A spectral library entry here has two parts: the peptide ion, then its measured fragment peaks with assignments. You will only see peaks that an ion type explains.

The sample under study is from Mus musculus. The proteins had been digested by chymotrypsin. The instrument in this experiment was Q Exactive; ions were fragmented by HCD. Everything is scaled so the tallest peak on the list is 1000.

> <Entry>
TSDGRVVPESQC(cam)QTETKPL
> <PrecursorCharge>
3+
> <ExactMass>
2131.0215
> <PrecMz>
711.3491
133.043|53 = Imm-C(cam); 161.092|71 = a2; 189.087|55 = b2; 227.103|121 = internal-PE; 229.155|733 = y2;
230.149|165 = internal-TK; 289.096|95 = internal-QC(cam); 314.135|48 = internal-PES; 357.249|104 = y3; 406.717|51 = b8++;
458.297|66 = y4; 587.342|57 = y5; 602.222|69 = internal-PESQC(cam); 616.306|126 = b6; 687.378|145 = a7;
688.385|212 = y6; 709.335|68 = y12++; 715.373|1000 = b7; 730.279|56 = internal-PESQC(cam)Q; 816.451|54 = y7;
941.468|234 = b9; 976.474|153 = y8; 1010.485|54 = b10-H2O; 1028.500|123 = b10; 1128.561|50 = a11;
1156.554|153 = b11
Confidence: 99%

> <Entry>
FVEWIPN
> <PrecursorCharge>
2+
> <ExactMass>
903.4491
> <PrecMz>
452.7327
133.061|100 = y1; 159.092|58 = Imm-W; 213.087|140 = y2-NH3; 219.149|356 = a2; 230.113|1000 = y2;
247.144|144 = b2; 316.129|70 = internal-EW; 376.188|306 = b3
Confidence: 98%

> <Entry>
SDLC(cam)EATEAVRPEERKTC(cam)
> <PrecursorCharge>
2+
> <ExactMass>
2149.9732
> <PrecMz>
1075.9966
564.296|98 = y4; 623.322|115 = y10++; 693.331|245 = y5; 773.885|169 = y13++; 872.399|86 = b15++;
919.427|118 = y7; 936.452|74 = b16++; 966.464|54 = y16-NH3++; 974.965|1000 = y16++; 977.969|65 = b17-H2O++;
986.974|71 = b17++; 1058.490|67 = y8-NH3; 1066.995|179 = precursor-H2O++; 1067.483|452 = precursor-NH3++; 1232.560|97 = b11;
1458.657|171 = b13; 1587.686|74 = b14
Confidence: 99%